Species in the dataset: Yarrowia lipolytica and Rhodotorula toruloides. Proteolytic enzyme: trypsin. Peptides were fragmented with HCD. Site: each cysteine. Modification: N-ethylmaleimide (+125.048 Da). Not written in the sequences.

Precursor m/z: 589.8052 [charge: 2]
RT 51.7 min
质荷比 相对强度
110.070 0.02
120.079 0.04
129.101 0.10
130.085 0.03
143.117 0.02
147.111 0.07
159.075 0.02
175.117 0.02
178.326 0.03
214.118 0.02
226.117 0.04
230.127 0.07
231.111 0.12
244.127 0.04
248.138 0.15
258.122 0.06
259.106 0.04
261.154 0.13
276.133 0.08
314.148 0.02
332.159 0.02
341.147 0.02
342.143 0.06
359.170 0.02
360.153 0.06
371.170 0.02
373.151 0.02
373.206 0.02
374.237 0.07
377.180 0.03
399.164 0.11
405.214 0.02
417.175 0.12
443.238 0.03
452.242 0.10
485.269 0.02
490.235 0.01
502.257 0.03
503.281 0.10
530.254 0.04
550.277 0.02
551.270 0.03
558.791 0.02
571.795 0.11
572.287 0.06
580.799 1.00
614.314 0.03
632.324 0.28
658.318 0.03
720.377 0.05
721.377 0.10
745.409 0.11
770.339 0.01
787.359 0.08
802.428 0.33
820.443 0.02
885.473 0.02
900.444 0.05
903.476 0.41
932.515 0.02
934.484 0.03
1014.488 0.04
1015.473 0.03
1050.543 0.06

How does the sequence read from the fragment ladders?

Neutral precursor mass: 1177.596 Da, from m/z 589.8052 at charge 2+.

y-ion series, C-terminus onward, starting at 19.018 (water plus a proton):
y1 147.111: +128.093 = K
y2 261.154: +114.043 = N
y3 374.237: +113.083 = L/I
y4 503.281: +129.044 = E
y5 632.324: +129.043 = E
y6 745.409: +113.085 = L/I
y7 802.428: +57.019 = G
y8 903.476: +101.048 = T
y9 1050.543: +147.067 = F
Subtracting the last y ion from MH+: 128.06 = Q

b series (read from the N-terminus; start 1.007, a proton):
b2 276.133: +275.126 = a gap that may be F + Q, or K + M(+15.99) (this step gives no order)
b3 377.180: +101.047 = T

The peptide matched here is QFTGLEELNK; its mass is calculated as 1177.598 Da. Note that the steps do not separate L from I.

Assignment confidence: 99%
Peak identities: 147.111 y1 +K; 261.154 y2 +N; 374.237 y3 +L; 503.281 y4 +E; 632.324 y5 +E; 745.409 y6 +L; 373.206 y6++; 802.428 y7 +G; 903.476 y8 +T; 452.242 y8++; 1050.543 y9 +F; 276.133 b2 +QF; 377.180 b3 +T; 129.101 y1-H2O; 130.085 y1-NH3; 244.127 y2-NH3; 485.269 y4-H2O; 614.314 y5-H2O; 885.473 y8-H2O; 443.238 y8-H2O++; 258.122 b2-H2O; 259.106 b2-NH3; 359.170 b3-H2O; 360.153 b3-NH3; 417.175 b4-NH3; 530.254 b5-NH3; 658.318 b6-H2O; 787.359 b7-H2O; 900.444 b8-H2O; 1014.488 b9-H2O; 1015.473 b9-NH3; 248.138 a2; 580.799 parent-H2O++; 159.075 internal TG; 120.079 Imm-F